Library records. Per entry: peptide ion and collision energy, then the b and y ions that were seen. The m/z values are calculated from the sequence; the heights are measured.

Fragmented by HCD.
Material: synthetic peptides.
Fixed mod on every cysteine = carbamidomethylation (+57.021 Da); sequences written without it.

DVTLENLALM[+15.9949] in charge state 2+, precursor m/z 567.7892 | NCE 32
166.053 999 y1
215.103 270 b2
279.137 569 y2
316.150 180 b3
350.174 140 y3
429.234 40 b4
463.258 60 y4
558.277 50 b5
577.301 30 y5
672.320 40 b6
706.344 30 y6
785.404 80 b7
819.428 20 y7
856.441 60 b8
920.476 10 y8

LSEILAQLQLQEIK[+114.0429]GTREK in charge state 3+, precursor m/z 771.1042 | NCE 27
147.113 80 y1
201.123 160 b2
276.155 20 y2
330.166 380 b3
432.257 20 y3
443.250 200 b4
556.334 50 b5
590.326 110 y5
627.371 20 b6
722.399 130 y11++
778.941 220 y12++
832.464 70 y6
842.971 310 y13++
878.489 999 y14++
935.031 919 y15++
945.548 50 y7
991.573 310 y16++
1056.095 250 y17++
1074.590 70 y8
1099.611 240 y18++
1202.649 100 y9
1443.791 30 y11

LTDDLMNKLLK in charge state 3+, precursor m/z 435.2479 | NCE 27
147.113 130 y1
187.144 140 y3++
215.139 80 b2
260.197 70 y2
373.281 30 y3
373.733 20 y6++
430.275 100 y7++
445.193 50 b4
487.789 150 y8++
501.376 20 y4
545.302 460 y9++
595.826 999 y10++
615.419 130 y5
746.459 190 y6
859.543 70 y7
931.455 50 b8
974.570 80 y8
1044.539 60 b9
1089.597 20 y9

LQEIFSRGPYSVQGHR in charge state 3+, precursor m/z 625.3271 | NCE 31
175.119 70 y1
242.150 170 b2
369.199 20 y3
371.193 80 b3
497.258 20 y4
622.318 80 y11++
683.358 20 y6
695.852 270 y12++
752.394 320 y13++
753.391 60 b13++
816.916 999 y14++
880.945 120 y15++
1000.496 10 y9

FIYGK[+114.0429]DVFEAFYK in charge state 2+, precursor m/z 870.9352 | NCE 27
147.113 60 y1
261.160 320 b2
310.176 150 y2
424.223 50 b3
457.245 120 y3
481.245 20 b4
528.282 120 y4
630.817 100 y9++
642.817 20 b10++
657.324 90 y5
659.327 120 y10++
723.382 80 b5
740.859 999 y11++
797.401 70 y12++
804.393 200 y6
838.409 30 b6
903.461 110 y7
937.478 50 b7
1018.488 300 y8
1084.546 30 b8
1213.589 20 b9
1260.626 90 y9
1284.626 40 b10
1317.647 330 y10
1431.694 40 b11
1480.711 270 y11
1594.758 20 b12

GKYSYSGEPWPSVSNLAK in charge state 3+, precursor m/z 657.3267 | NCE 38
147.113 130 y1
186.124 170 b2
218.150 130 y2
331.234 80 y3
349.187 80 b3
408.235 240 y8++
436.219 90 b4
445.277 90 y4
501.274 70 y9++
532.309 260 y5
578.259 10 b10++
599.282 60 b5
614.322 20 y11++
631.377 190 y6
686.314 40 b6
718.409 420 y7
743.336 50 b7
763.352 10 b14++
815.462 999 y8
872.378 220 b8
969.431 60 b9
1001.541 40 y9
1098.594 20 y10
1155.510 30 b10

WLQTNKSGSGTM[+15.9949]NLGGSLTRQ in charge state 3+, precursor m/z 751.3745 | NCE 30
147.076 90 y1
300.171 150 b2
303.178 30 y2
404.225 60 y3
428.229 70 b3
517.309 50 y4
529.277 20 b4
604.341 60 y5
643.320 20 b5
654.306 20 b12++
661.363 210 y6
697.838 10 y14++
711.328 40 b13++
718.384 999 y7
741.354 10 y15++
767.870 30 b14++
771.415 10 b6
805.402 30 y16++
831.468 130 y8
858.447 10 b7
862.423 40 y17++
912.947 80 y18++
915.468 10 b8
945.511 140 y9
976.976 70 y19++
1002.500 20 b9
1033.518 30 y20++
1053.523 10 b20++
1059.522 20 b10
1092.547 20 y10
1160.569 20 b11
1250.616 10 y12
1307.605 10 b12
1394.669 10 y14
1481.701 20 y15

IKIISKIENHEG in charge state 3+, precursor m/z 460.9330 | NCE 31
205.082 40 y2
242.186 280 b2
342.141 120 y3
349.659 40 y6++
355.270 140 b3
413.706 80 y7++
456.184 120 y4
457.222 240 y8++
513.764 430 y9++
555.386 30 b5
570.306 999 y10++
585.226 190 y5
588.859 50 b10++
634.354 509 y11++
698.310 230 y6
826.405 70 y7
913.437 430 y8
1026.521 110 y9

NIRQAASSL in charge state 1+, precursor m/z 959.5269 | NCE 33
228.134 480 b2
384.235 999 b3
512.294 360 b4
583.331 150 b5
732.400 270 y7
741.400 220 b7
828.432 380 b8

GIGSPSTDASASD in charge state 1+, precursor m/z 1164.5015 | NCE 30
171.113 40 b2
315.166 70 b4
499.251 50 b6
600.299 70 b7
666.258 40 y7
715.326 160 b8
786.363 150 b9
850.342 999 y9
873.395 100 b10
944.432 80 b11
994.396 90 y11
1031.464 50 b12

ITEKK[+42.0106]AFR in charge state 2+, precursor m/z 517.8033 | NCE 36
175.119 290 y1
215.139 180 b2
322.187 170 y2
346.216 450 y5++
393.224 450 y3
410.737 170 y6++
461.261 929 y7++
472.277 10 b4
563.330 999 y4
691.425 859 y5
820.468 999 y6
921.515 759 y7

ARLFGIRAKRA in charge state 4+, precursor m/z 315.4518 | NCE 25
228.146 190 b2
257.836 20 y7+++
301.198 30 y5++
306.859 10 y8+++
341.230 210 b3
357.740 70 y6++
386.251 999 y7++
396.588 100 y10+++
445.288 20 y4
459.785 170 y8++
516.327 10 y9++

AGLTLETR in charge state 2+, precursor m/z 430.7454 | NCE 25
129.066 60 b2
175.119 30 y1
242.150 140 b3
276.167 150 y2
310.174 40 y5++
343.198 100 b4
366.716 80 y6++
405.209 260 y3
456.282 10 b5
518.293 519 y4
619.341 999 y5
732.425 100 y6
789.446 140 y7

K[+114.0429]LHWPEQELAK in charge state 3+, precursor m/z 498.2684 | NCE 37
147.113 410 y1
218.150 470 y2
331.234 270 y3
356.229 100 b2
407.719 310 y7++
453.235 30 b6++
460.277 230 y4
493.288 310 b3
500.759 40 y8++
569.288 250 y9++
581.786 30 b8++
588.335 280 y5
625.830 40 y10++
679.367 90 b4
717.378 280 y6
814.430 999 y7
1000.510 180 y8
1137.569 40 y9